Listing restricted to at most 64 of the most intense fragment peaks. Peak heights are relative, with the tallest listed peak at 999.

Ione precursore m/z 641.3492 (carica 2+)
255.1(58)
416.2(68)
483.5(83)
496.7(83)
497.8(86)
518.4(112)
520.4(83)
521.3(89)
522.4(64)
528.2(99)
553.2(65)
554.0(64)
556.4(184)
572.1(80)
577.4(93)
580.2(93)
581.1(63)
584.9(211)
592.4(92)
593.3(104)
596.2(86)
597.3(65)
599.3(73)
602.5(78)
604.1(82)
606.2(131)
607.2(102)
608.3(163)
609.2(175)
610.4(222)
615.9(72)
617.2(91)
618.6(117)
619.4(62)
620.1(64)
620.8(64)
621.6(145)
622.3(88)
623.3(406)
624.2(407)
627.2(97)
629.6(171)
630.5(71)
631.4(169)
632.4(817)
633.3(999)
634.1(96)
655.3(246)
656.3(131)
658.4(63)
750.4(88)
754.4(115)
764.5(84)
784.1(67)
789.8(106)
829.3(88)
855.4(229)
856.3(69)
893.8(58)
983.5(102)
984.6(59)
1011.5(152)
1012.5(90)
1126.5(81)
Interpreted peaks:
  518.4 y4+
  655.3 y5+ +H
  754.4 y6+ +V
  855.4 y7+ +T
  983.5 y8+ +Q
  556.4 y10++ +GA
  584.9 y11++ +G
  528.2 b6+
  627.2 b7+ +V
  764.5 b8+ +H
  609.2 b7-H2O+
  610.4 b7-NH3+
  599.3 a7+
  632.4 precursor-H2O++
  633.3 precursor-NH3++
  656.3 y5+ M+1
  856.3 y7+ M+1
  984.6 y8+ M+1
Candidate: LGGAQTVHETIR
Estimated confidence: firm
Modifications: none
Molecular formula: C54H92N18O18
Precursor error: +0.1 ppm
Share of listed intensity explained: 46%
Cleavages seen: 7 of 11
Protein match: Coatomer subunit alpha (CHLRE_13g565850v5, A0A2K3CZA0)
Position in protein: 521-532
Organism: Chlamydomonas reinhardtii
Measured neutral mass: 1280.684 Da

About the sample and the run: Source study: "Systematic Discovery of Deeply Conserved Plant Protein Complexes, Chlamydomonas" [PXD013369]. The sample analysed here came from Chlamydomonas reinhardtii. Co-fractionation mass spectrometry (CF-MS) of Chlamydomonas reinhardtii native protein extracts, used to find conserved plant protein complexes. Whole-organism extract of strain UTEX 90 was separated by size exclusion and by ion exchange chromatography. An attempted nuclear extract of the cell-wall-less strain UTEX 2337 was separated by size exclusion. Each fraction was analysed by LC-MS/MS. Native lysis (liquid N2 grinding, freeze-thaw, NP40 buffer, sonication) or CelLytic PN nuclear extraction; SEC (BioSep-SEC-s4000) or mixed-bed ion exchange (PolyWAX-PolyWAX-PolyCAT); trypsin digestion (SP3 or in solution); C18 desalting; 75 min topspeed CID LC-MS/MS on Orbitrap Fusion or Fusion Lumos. The sample: run type: fraction series; strain: UTEX 2337 (cell wall-less); material: whole cells; extract: nuclear extract (CelLytic PN kit); method: size exclusion fractionation (BioSep-SEC-s4000), Orbitrap Fusion; fraction: 14. Protease for the digest: trypsin. The fragment scans are low resolution (about ±0.5 m/z).